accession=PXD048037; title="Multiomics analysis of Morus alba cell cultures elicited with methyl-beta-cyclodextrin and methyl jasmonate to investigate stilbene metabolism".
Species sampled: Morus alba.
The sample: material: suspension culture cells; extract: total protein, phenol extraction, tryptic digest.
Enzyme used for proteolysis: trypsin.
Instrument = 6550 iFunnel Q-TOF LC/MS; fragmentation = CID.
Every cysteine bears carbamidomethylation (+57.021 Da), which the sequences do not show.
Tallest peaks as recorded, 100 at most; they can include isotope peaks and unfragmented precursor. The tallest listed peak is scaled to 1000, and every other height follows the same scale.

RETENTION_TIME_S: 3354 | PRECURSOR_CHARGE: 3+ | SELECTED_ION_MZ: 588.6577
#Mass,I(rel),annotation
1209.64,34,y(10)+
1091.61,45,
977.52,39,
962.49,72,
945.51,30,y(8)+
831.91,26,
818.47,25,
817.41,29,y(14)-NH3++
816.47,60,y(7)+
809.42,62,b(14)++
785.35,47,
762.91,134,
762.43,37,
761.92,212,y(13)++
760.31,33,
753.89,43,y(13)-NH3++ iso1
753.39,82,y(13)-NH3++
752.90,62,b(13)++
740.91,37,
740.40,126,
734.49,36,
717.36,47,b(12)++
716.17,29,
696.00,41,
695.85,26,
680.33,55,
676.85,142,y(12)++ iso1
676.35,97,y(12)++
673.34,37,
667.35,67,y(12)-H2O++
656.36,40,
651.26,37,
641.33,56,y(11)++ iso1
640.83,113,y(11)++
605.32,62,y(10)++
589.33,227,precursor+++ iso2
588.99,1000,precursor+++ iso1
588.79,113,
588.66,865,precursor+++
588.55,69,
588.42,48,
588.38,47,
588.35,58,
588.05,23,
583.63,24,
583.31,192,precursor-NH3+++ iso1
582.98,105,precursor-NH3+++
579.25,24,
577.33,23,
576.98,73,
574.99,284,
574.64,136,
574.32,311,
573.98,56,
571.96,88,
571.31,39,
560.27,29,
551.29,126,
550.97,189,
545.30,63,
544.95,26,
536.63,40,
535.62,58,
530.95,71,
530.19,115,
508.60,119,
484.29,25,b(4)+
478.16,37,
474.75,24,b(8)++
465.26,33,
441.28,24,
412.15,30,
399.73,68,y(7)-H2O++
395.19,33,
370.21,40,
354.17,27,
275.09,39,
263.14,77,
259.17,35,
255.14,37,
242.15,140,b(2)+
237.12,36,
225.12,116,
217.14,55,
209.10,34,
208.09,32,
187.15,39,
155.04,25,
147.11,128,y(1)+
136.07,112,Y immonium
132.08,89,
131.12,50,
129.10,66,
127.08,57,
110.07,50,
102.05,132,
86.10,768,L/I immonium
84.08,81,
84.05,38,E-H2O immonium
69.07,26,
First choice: IQK[Carbamyl]AATYEEIKDAIK
Certainty: probable
Elemental formula: C78H130N20O26
Mass error: +2.7 ppm
Matched intensity: 52%
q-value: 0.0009